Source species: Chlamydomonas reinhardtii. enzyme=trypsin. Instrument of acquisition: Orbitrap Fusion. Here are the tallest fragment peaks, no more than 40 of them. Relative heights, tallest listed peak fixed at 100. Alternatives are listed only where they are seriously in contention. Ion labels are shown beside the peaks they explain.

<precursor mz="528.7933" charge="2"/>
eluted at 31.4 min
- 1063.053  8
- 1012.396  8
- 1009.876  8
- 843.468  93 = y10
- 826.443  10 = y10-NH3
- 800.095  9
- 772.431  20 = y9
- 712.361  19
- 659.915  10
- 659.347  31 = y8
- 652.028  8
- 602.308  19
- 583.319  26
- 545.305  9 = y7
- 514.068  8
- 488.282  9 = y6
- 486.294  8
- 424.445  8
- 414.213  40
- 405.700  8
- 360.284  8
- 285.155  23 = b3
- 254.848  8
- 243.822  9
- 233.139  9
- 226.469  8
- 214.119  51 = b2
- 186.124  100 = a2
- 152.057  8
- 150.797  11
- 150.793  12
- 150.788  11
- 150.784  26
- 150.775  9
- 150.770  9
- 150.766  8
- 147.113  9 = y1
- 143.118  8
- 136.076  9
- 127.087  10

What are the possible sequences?
NVALNGGAAAAK
Probability correct: 0.99